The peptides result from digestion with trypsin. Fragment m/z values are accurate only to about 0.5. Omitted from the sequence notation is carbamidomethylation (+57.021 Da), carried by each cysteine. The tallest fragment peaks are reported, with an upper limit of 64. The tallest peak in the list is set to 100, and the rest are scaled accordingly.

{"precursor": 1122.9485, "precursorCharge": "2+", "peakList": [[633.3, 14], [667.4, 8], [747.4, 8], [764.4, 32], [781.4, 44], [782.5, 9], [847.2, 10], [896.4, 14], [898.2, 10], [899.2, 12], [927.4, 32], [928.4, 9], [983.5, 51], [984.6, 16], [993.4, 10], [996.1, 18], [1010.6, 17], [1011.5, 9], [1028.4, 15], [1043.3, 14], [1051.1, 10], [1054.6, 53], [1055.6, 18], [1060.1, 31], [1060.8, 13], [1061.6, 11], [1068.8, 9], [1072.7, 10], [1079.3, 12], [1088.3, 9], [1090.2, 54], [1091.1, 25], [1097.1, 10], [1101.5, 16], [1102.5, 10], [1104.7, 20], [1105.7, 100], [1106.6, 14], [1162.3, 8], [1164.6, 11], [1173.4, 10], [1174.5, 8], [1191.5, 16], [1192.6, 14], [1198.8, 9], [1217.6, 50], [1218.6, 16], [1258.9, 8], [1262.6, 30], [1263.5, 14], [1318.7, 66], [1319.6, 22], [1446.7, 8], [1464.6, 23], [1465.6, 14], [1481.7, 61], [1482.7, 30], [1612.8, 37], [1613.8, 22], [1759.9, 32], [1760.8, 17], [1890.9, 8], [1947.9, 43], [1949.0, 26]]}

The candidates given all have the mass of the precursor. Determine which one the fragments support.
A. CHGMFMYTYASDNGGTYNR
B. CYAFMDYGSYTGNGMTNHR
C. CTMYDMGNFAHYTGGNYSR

A. How many b and y ions does each candidate match? 21 for A, 2 for B and 4 for C.

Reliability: 99%
Interpreted peaks: y6 at 667.4; y7 +N at 781.4; y8 +D at 896.4; y9 +S at 983.5; y10 +A at 1054.6; y11 +Y at 1217.6; y12 +T at 1318.7; y13 +Y at 1481.7; y14 +M at 1612.8; y15 +F at 1759.9; y16 +M at 1890.9; y17 +G at 1947.9; b5 at 633.3; b6 +M at 764.4; b7 +Y at 927.4; b8 +T at 1028.4; b9 +Y at 1191.5; b10 +A at 1262.6; b12 +SD at 1464.6; b15^2 +NGG at 847.2; b6-NH3 at 747.4; b8-H2O at 1010.6; b12-H2O at 1446.7; y7 iso1 at 782.5; b7 iso1 at 928.4; y9 iso1 at 984.6; b8-H2O iso1 at 1011.5; y10 iso1 at 1055.6; b9 iso1 at 1192.6; y11 iso1 at 1218.6; b10 iso1 at 1263.5; y12 iso1 at 1319.6; b12 iso1 at 1465.6; y13 iso1 at 1482.7; y14 iso1 at 1613.8; y15 iso1 at 1760.8; y17 iso1 at 1949.0